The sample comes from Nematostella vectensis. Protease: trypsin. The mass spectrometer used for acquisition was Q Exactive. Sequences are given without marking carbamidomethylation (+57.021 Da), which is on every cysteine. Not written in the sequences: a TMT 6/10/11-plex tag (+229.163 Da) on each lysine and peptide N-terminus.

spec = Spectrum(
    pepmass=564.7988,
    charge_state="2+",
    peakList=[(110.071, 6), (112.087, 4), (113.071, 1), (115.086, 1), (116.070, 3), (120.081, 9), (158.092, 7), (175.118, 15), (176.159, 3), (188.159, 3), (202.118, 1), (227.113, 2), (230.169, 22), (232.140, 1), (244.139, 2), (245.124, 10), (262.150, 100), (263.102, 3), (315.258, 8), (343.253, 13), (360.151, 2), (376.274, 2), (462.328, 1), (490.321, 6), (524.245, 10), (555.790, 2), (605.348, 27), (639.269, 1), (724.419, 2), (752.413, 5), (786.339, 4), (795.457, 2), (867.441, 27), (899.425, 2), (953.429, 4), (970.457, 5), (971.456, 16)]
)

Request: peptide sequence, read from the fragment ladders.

With m/z 564.7988 and charge 2+, the precursor has a neutral mass of 1127.583 Da.

y-ion ladder, read starting at the C-terminus, from H2O plus a proton (19.018):
y1 175.118: +156.100 = R
y2 262.150: +87.032 = S
y4 524.245: +262.095 = a gap, perhaps D + F, or M + M
y5 639.269: +115.024 = D
y6 786.339: +147.070 = F
Gap between the last y ion and the whole peptide (MH+): 342.25 = L/I with the terminal +229.16

b series | from N-terminus | start H+ (1.007):
b1 343.253: +342.246 = L/I with the terminal +229.16
b2 490.321: +147.068 = F
b3 605.348: +115.027 = D
b4 752.413: +147.065 = F
b5 867.441: +115.028 = D
What remains between the final b ion and the whole peptide (MH+, less water)? 243.14 = a gap, perhaps R + S

LFDFDSR matches; calculated mass 1127.581 Da. Caveat: nothing in these steps tells L from I.

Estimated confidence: confident
Fragment matches:
- y1+, 175.118
- y2+, 262.150
- y4+, 524.245
- y5+, 639.269
- y6+, 786.339
- b1+, 343.253
- b2+, 490.321
- b3+, 605.348
- b4+, 752.413
- b5+, 867.441
- y1-NH3+, 158.092
- y2-H2O+, 244.139
- y2-NH3+, 245.124
- y3-NH3+, 360.151
- a1+, 315.258
- a2+, 462.328
- a4+, 724.419
- precursor-H2O++, 555.790
- int. FD, 263.102
- immonium R-NH3, 112.087
- immonium F, 120.081
- tag ion, 230.169